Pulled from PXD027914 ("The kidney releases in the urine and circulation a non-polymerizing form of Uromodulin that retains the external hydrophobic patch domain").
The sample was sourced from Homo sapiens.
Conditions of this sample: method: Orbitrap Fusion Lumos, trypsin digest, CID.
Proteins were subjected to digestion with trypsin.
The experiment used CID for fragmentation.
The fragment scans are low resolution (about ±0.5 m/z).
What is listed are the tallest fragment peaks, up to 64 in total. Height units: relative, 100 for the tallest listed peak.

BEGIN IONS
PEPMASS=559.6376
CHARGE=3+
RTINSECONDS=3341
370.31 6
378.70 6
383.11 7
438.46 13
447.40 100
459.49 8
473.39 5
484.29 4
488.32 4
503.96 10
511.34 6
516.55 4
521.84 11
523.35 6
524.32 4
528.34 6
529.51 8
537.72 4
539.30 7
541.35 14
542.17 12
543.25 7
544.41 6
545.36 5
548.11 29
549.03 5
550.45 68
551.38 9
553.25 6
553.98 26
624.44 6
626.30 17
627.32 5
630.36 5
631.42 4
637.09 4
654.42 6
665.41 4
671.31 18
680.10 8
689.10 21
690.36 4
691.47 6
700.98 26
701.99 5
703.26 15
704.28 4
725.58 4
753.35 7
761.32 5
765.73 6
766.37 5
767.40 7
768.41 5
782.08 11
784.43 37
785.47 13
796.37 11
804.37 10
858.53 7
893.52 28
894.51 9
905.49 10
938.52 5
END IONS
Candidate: NGEEKLLPGLDLNHK (confident)
Modifications: none
Matched intensity: 46%
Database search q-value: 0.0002
From protein: Neprilysin (MME, P08473)
Neutral mass: 1675.891 Da
Stretches of unproven order: K5-L6, L12-K15
Marked peaks: 447.40 (y8^2+), 503.96 (y9^2+), 511.34 (y4), 521.84 (y14^3+), 553.98 (parent-H2O^3+), 624.44 (y11^2+), 626.30 (y5), 627.32 (y5 iso1), 671.31 (b6), 689.10 (y12^2+), 753.35 (y13^2+), 782.08 (y14^2+), 784.43 (b7), 785.47 (b7 iso1), 796.37 (y7), 893.52 (y8), 894.51 (y8 iso1), 938.52 (b9)